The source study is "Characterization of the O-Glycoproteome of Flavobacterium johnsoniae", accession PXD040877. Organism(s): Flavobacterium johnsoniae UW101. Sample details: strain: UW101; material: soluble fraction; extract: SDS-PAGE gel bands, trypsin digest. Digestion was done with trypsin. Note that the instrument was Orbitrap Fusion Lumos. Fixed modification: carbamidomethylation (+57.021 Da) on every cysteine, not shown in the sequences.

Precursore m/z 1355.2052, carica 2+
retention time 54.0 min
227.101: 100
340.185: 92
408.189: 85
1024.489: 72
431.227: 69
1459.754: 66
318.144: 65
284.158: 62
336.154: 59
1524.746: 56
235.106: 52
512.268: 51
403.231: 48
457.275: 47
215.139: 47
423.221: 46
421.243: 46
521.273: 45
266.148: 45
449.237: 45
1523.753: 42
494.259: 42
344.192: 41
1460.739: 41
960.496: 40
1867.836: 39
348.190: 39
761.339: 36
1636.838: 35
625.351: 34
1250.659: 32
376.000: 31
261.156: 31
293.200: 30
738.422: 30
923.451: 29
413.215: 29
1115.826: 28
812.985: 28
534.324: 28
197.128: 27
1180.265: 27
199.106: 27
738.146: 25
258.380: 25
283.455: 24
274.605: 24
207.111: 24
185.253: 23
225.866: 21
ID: LTSFLPEITAIGTDLITSTDVIM(ox)NK
Confidence: 0.90
Close rivals: nothing close
Chemical formula: C120H201N27O41S
Calculated mass: 2708.4194 Da
Share of listed intensity explained: 59%
Bonds covered: 10 of 24
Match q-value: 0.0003
Source protein: Phage abortive infection protein (Fjoh_3577, A5FDX6)
Position in protein: 98-122
Organism: Flavobacterium johnsoniae
Neutral mass: 2708.396 Da
Peak annotations:
ion	m/z
b2-H2O	197.13
b2	215.14
y2	261.16
b3-H2O	284.16
internal-TSF-H2O	318.14
internal-TSF	336.15
internal-LPE	340.19
y3-CH4SO	344.19
internal-SFL	348.19
y3	408.19
a4	421.24
b4-H2O	431.23
b4	449.24
y4-CH4SO	457.28
internal-PEITA	512.27
y4	521.27
internal-PEITAI	625.35
y8	923.45
y9-CH4SO	960.50
y9	1024.49
y11	1250.66
b14	1459.75
y14	1523.75
y14 isotope	1524.75
y15	1636.84